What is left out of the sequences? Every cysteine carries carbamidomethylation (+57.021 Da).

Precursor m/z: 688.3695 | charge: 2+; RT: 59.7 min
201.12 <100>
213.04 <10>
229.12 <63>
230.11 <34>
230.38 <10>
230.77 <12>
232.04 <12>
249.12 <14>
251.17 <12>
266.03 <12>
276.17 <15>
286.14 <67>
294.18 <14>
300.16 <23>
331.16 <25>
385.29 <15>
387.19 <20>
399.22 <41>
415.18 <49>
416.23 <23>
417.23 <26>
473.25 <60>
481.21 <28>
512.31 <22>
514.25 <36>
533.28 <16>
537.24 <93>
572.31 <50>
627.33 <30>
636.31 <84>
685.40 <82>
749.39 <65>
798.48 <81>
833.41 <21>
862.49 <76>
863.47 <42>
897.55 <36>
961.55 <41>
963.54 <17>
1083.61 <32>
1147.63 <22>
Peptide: DIGEVILVGGM[Oxidation]TR, 99%
Modifications: oxidation on M11 | Chemical formula: C58H102N16O20S | Monoisotopic mass: 1374.7177 Da | Intensity explained: 71% | Bonds covered: 8 of 12 | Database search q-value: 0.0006 | Source protein: Stress-70 protein, mitochondrial (HSPA9, P38646) | Protein positions: 379-391 | Species: Homo sapiens | Precursor neutral mass: 1374.724 Da
Assignments: a2 (201.12) | b2 (229.12) | y2 (276.17) | b3 (286.14) | internal-IGE (300.16) | a4 (387.19) | internal-IGEV (399.22) | b4 (415.18) | y4-CH4SO (416.23) | y5-CH4SO (473.25) | b5 (514.25) | y5 (537.24) | y6-CH4SO (572.31) | b6 (627.33) | y6 (636.31) | y7-CH4SO (685.40) | y7 (749.39) | y8 (862.49) | y9-CH4SO (897.55) | y9 (961.55) | y11-CH4SO (1083.61)

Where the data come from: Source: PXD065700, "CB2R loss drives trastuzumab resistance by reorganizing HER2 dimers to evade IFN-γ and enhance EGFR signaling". The sample originates from Homo sapiens. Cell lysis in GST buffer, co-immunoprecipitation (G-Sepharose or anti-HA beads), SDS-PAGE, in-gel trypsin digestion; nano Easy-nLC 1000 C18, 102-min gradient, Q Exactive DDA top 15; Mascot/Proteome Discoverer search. The sample: strain: HEK293T; material: cells; genotype: HER2 overexpression. Digestion enzyme: trypsin. Fragment spectra were generated by HCD and measured on Q Exactive.